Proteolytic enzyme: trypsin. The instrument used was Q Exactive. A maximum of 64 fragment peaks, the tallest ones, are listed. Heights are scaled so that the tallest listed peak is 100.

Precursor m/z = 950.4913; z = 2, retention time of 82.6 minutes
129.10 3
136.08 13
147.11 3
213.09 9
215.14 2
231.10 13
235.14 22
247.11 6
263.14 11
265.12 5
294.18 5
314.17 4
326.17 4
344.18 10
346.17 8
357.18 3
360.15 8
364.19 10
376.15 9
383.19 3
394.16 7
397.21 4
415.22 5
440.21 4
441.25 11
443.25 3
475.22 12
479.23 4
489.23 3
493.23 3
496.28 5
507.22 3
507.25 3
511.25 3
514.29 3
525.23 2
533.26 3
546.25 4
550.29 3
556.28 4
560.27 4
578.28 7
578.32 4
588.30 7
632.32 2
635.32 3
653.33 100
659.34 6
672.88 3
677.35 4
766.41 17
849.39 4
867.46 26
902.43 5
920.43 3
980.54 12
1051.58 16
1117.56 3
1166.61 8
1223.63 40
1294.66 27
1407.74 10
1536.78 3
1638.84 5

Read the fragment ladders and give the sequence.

Neutral mass 1898.968 Da (precursor m/z 950.4913, 2+).

Starting from water plus a proton (19.018), the y series reads from the C-terminus:
y1 147.11: +128.09 = K
y2 294.18: +147.07 = F
y3 441.25: +147.07 = F
y4 556.28: +115.03 = D
y5 653.33: +97.05 = P
y6 766.41: +113.08 = L/I
y7 867.46: +101.05 = T
y8 980.54: +113.08 = L/I
y9 1051.58: +71.04 = A
y10 1166.61: +115.03 = D
y11 1223.63: +57.02 = G
y12 1294.66: +71.03 = A
y13 1407.74: +113.08 = L/I
y14 1536.78: +129.04 = E
Mass difference, last y ion to MH+: 363.20 = an unread stretch

b ions: N-terminus first, starting mass one proton (1.007):
b2 263.14: +262.13 = a gap consistent with V + Y
b3 364.19: +101.05 = T
b4 493.23: +129.04 = E
b6 677.35: +184.12 = a gap consistent with A + L/I
b8 849.39: +172.04 = a gap consistent with D + G
b9 920.43: +71.04 = A

These singly charged ions give only part of the sequence: {262.13}TELAGDALTLPDFFK. Read L as L or I.

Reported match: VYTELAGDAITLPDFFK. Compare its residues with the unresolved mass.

262.13 = VY (calculated 262.132)
Its calculated mass is 1898.967 Da, and the precursor gives 1898.968.

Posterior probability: 99%
Peak labels:
- 129.10: y1-H2O+
- 136.08: immonium Y
- 147.11: y1+
- 213.09: PD internal
- 215.14: IT internal
- 231.10: TE internal
- 235.14: a2+
- 247.11: YT-H2O internal
- 263.14: b2+
- 265.12: YT internal
- 294.18: y2+
- 314.17: ELA internal
- 326.17: LPD internal
- 344.18: TEL internal
- 346.17: b3-H2O+
- 357.18: LAGD internal
- 360.15: PDF internal
- 364.19: b3+
- 376.15: YTE-H2O internal
- 394.16: YTE internal
- 415.22: TELA internal
- 441.25: y3+
- 475.22: b4-H2O+
- 493.23: b4+
- 507.22: PDFF internal
- 556.28: y4+
- 588.30: b5-H2O+
- 635.32: y5-H2O+
- 653.33: y5+
- 659.34: b6-H2O+
- 677.35: b6+
- 766.41: y6+
- 849.39: b8+
- 867.46: y7+
- 902.43: b9-H2O+
- 920.43: b9+
- 980.54: y8+
- 1051.58: y9+
- 1166.61: y10+
- 1223.63: y11+
- 1294.66: y12+
- 1407.74: y13+
- 1536.78: y14+